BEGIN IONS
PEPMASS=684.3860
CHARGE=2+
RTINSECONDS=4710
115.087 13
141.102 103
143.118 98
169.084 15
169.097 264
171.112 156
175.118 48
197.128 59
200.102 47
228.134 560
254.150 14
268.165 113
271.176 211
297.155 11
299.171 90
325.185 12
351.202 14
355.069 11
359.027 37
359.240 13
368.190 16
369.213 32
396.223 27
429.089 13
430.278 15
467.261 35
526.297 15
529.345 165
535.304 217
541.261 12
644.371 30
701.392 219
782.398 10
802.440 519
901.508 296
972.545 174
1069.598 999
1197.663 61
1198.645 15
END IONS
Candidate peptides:
- VAGAPAVTGDVAALR, near certain, 99%
Elemental formula: C59H102N18O19
Calculated monoisotopic mass: 1366.7569 Da
Intensity explained: 95%
Bonds covered: 12 of 14
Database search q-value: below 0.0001
Protein: phosphoribosylformylglycinamidine synthase (CHLRE_08g364800v5, A8J3Y6)
Species: Chlamydomonas reinhardtii
Measured neutral mass: 1366.757 Da
Identified fragments:
- y1, 175.12
- y3, 359.24
- y4, 430.28
- y5, 529.35
- y6, 644.37
- y7, 701.39
- y7(2+), 351.20
- y8, 802.44
- y9, 901.51
- y10, 972.55
- y11, 1069.60
- y11(2+), 535.30
- y13, 1197.66
- b2, 171.11
- b3, 228.13
- b4, 299.17
- b5, 396.22
- b6, 467.26
- y2-NH3, 271.18
- y11-H2O(2+), 526.30
- a2, 143.12
- int(AP-CO), 141.10
- int(AP), 169.10
- int(AGA), 200.10
- int(PAV), 268.17
- int(AGAP), 297.16
- int(PAVT), 369.21
- int(PAVTGD), 541.26

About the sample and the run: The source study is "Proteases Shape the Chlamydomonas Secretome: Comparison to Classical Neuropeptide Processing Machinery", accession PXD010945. The sample derives from Chlamydomonas reinhardtii. Sample details: material: soluble secretome of mating gametes; extract: SDS-PAGE gel slice, tryptic digest. Digestion protease: trypsin. The instrument in this experiment was Orbitrap Fusion.